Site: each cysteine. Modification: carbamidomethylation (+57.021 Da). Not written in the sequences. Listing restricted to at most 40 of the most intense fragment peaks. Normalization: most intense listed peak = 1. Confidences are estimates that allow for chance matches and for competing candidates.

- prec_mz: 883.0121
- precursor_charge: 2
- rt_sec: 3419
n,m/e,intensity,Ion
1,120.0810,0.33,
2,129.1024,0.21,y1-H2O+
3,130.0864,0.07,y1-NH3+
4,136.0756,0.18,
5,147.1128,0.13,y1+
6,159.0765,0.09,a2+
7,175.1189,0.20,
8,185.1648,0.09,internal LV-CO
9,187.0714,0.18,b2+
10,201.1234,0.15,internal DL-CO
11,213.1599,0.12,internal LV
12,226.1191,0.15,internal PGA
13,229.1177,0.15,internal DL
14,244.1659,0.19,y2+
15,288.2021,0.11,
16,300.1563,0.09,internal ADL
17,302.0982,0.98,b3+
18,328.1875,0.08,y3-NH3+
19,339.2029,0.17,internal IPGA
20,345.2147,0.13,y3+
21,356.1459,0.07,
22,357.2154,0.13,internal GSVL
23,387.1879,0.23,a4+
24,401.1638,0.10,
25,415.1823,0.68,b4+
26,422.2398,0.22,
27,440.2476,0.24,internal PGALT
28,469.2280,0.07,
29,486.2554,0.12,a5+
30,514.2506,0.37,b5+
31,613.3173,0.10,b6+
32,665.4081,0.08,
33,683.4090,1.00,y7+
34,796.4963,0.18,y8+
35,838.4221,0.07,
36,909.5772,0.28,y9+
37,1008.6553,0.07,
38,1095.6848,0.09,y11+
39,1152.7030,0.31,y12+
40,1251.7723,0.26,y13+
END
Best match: DADLVVGSVLIPGALTPK
Probability: 0.99
Chemical formula: C80H137N19O25
Monoisotopic mass: 1764.0033 Da
Precursor error: +3.6 ppm
Share of listed intensity explained: 82%
Cleavages seen: 12 of 17
Precursor neutral mass: 1764.010 Da
Order taken from the database: D1-A2, S8-V9, P12-L15

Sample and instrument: Sample details: organism: Homo sapiens; material: dental calculus; extract: EDTA demineralization, FASP tryptic digest. The proteins had been digested by trypsin. The mass spectrometer used for acquisition was Q Exactive HF.